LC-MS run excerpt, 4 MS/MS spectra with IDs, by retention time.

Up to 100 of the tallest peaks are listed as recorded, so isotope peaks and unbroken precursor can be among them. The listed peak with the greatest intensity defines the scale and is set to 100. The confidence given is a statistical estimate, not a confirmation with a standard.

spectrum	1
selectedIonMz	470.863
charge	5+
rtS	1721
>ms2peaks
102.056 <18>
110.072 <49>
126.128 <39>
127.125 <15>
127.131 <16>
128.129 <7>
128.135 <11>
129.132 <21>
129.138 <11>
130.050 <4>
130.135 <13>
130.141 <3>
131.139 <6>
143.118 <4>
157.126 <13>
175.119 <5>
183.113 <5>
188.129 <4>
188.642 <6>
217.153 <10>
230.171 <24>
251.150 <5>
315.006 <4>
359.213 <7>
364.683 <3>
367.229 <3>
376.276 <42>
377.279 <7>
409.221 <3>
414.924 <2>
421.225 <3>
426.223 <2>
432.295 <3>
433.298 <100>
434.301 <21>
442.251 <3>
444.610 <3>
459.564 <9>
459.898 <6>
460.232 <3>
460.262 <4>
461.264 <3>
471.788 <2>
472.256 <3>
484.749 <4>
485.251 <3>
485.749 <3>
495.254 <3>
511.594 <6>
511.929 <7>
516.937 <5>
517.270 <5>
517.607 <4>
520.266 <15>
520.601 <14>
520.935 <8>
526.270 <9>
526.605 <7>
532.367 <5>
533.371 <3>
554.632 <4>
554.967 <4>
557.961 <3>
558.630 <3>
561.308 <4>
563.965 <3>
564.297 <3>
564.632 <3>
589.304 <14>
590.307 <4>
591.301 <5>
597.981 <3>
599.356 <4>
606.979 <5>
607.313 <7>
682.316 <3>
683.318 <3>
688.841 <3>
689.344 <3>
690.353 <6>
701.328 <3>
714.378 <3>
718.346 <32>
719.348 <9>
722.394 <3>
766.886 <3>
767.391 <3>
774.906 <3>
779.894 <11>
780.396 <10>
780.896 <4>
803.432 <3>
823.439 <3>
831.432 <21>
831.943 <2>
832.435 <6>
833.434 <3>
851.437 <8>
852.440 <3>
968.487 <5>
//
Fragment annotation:
102.06  imm(E)
110.07  imm(H)
126.13  tag reporter
127.13  tag reporter
127.13  tag reporter
128.13  tag reporter
128.14  tag reporter
129.13  tag reporter
129.14  tag reporter
130.14  tag reporter
130.14  tag reporter
131.14  tag reporter
188.64  y1++
217.15  y2++
230.17  whole tag
251.15  int. LH
359.21  b1+
376.28  y1+
377.28  y1+ M+1
433.30  y2+
434.30  y2+ M+1
442.25  b2-H2O+
459.56  b9+++
459.90  b9+++ M+1
460.23  b9+++ M+2
460.26  b2+
461.26  b2+ M+1
472.26  int. DRVT
484.75  b6++
485.25  b6++ M+1
526.27  b11+++
526.61  b11+++ M+1
532.37  y3+
533.37  y3+ M+1
561.31  a3+
563.97  b12+++
564.30  b12+++ M+1
564.63  b12+++ M+2
589.30  b3+
590.31  b3+ M+1
606.98  b13+++
607.31  b13+++ M+1
688.84  b9++
689.34  b9++ M+1
690.35  a4+
718.35  b4+
719.35  b4+ M+1
779.89  b11-H2O++
780.40  b11-H2O++ M+1
780.90  b11-H2O++ M+2
803.43  a5+
831.43  b5+
832.44  b5+ M+1
833.43  b5+ M+2
968.49  b6+
Putative peptide: (tmt)-ETEELHHDRVTLEVGK(tmt), very strong, 99%
Formula: C96[13C]8H170N26[15N]2O33
Calculated monoisotopic mass: 2349.2694 Da
From protein: Endothelial differentiation-related factor 1 (Edf1, Q9JMG1)
Stretches of unproven order: H7-R9, V10-T11

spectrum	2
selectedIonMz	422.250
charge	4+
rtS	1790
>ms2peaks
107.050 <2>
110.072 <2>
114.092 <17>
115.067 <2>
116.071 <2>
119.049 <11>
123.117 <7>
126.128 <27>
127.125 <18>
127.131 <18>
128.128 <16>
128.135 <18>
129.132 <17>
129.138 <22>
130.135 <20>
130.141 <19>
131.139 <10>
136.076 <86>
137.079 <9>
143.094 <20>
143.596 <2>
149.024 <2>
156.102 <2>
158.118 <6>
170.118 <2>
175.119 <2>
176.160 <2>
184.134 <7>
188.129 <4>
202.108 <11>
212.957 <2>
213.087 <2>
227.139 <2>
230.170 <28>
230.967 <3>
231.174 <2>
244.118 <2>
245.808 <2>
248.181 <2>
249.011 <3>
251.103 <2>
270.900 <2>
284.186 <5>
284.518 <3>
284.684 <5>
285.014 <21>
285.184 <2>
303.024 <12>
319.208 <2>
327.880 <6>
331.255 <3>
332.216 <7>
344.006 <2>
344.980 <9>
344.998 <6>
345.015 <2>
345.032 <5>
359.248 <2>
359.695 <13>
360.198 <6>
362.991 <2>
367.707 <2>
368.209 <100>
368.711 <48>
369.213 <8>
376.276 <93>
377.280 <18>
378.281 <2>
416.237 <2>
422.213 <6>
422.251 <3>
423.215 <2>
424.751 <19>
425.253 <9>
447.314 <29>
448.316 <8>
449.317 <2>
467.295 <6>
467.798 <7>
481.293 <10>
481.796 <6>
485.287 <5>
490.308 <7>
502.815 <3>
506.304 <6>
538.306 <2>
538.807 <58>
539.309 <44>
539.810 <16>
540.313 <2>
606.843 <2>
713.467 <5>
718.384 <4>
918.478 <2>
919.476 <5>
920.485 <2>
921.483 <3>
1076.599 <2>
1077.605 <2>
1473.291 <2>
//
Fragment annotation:
110.07  imm(H)
126.13  tag reporter
127.13  tag reporter
127.13  tag reporter
128.13  tag reporter
128.14  tag reporter
129.13  tag reporter
129.14  tag reporter
130.14  tag reporter
130.14  tag reporter
131.14  tag reporter
136.08  imm(Y)
137.08  imm(Y) M+1
213.09  int. PD
230.17  whole tag
231.17  whole tag M+1
245.81  b4+++
359.25  y1-NH3+
359.70  b4-NH3++
360.20  b4-NH3++ M+1
368.21  b4++
368.71  b4++ M+1
369.21  b4++ M+2
376.28  y1+
377.28  y1+ M+1
378.28  y1+ M+2
416.24  b5-NH3++
422.25  prec++++
424.75  b5++
425.25  b5++ M+1
447.31  y2+
448.32  y2+ M+1
449.32  y2+ M+2
481.29  b6++
481.80  b6++ M+1
506.30  b2-NH3+
538.81  b7++
539.31  b7++ M+1
539.81  b7++ M+2
540.31  b7++ M+3
718.38  b4-NH3+
1076.60  b7+
1077.61  b7+ M+1
Putative peptide: (tmt)-HRPDLIDYAK(tmt), very strong, 99%
Formula: C71[13C]8H126N18[15N]2O20
Calculated monoisotopic mass: 1684.9666 Da
From protein: Alpha-actinin-3 (Actn3, O88990)
Stretches of unproven order: H1-D4

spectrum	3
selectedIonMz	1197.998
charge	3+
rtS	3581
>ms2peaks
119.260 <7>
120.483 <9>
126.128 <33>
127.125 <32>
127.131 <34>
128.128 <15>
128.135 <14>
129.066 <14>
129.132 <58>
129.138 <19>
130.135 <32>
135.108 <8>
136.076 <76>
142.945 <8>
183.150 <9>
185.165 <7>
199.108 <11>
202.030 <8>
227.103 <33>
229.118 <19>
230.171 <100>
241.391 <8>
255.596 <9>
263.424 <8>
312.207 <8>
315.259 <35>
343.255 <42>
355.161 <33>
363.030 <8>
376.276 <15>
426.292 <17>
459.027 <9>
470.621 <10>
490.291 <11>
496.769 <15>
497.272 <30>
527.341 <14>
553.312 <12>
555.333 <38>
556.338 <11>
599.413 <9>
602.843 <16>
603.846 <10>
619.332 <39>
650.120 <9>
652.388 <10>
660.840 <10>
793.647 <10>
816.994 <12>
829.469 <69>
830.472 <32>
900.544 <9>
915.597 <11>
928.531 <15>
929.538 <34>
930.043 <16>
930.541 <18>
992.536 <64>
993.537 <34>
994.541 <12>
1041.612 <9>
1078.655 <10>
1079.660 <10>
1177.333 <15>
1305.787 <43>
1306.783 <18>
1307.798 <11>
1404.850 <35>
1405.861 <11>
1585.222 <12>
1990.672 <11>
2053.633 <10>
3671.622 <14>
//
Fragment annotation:
126.13  tag reporter
127.13  tag reporter
127.13  tag reporter
128.13  tag reporter
128.14  tag reporter
129.13  tag reporter
129.14  tag reporter
130.14  tag reporter
136.08  imm(Y)
199.11  int. EP-CO
227.10  int. EP
229.12  int. VE
230.17  whole tag
315.26  a1+
343.26  b1+
355.16  int. PEQ
376.28  y1+
426.29  b2-CH4SO+
490.29  b2+
555.33  b3-CH4SO+
556.34  b3-CH4SO+ M+1
619.33  b3+
652.39  b4-CH4SO+
829.47  b5+
830.47  b5+ M+1
915.60  y6+
928.53  b6-CH4SO+
929.54  y15++
930.04  y15++ M+1
930.54  y15++ M+2
992.54  b6+
993.54  b6+ M+1
994.54  b6+ M+2
1078.66  y7+
1079.66  y7+ M+1
1305.79  y10+
1306.78  y10+ M+1
1404.85  y11+
1405.86  y11+ M+1
Putative peptide: (tmt)-LM(ox)EPIYLVEIQC(cam)PEQVVGGIYGVLNRK(tmt), strong, 90%
Formula: C157[13C]8H269N37[15N]2O45S2
Calculated monoisotopic mass: 3590.9610 Da
From protein: Elongation factor 2 (Eef2, P58252)
Stretches of unproven order: P4-I5, L7-C12, P13-V16, G18-I20, G22-R26

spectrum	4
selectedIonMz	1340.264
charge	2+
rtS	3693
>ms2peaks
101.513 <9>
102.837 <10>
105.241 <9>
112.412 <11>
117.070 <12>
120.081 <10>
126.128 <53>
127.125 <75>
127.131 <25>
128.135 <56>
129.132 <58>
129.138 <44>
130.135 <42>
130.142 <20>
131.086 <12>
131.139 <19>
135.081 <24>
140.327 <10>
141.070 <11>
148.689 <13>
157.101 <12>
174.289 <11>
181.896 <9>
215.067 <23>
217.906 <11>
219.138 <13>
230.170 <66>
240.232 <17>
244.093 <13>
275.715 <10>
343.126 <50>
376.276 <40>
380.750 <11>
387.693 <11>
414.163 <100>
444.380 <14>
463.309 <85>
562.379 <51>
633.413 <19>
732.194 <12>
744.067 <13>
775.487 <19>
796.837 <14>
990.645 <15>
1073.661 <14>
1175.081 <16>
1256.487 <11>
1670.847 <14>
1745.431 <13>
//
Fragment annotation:
120.08  imm(F)
126.13  tag reporter
127.13  tag reporter
127.13  tag reporter
128.14  tag reporter
129.13  tag reporter
129.14  tag reporter
130.14  tag reporter
130.14  tag reporter
131.14  tag reporter
215.07  b2+
230.17  whole tag
244.09  int. DQ
343.13  b3+
376.28  y1+
414.16  b4+
463.31  y2+
562.38  y3+
633.41  y4+
775.49  y6+
1073.66  y10+
Putative peptide: (ac)-GDQALSFLK(tmt)DFLAGGIAAAVSK(tmt), strong, 90%
Formula: C117[13C]8H201N27[15N]2O35
Calculated monoisotopic mass: 2678.5049 Da
From protein: ADP/ATP translocase 1 (Slc25a4, P48962)
Stretches of unproven order: G1-D2, L5-L12, A13-I16

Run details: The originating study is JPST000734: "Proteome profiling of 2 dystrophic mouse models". Sample: Mus musculus. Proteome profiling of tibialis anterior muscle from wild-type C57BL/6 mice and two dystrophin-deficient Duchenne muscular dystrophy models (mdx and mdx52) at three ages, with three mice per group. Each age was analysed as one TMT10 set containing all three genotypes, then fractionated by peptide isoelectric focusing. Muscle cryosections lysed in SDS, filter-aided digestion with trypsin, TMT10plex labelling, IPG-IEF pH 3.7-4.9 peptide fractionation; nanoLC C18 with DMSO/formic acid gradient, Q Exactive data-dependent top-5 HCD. Proteolysis was carried out with trypsin. Instrument: Q Exactive; fragmentation: HCD.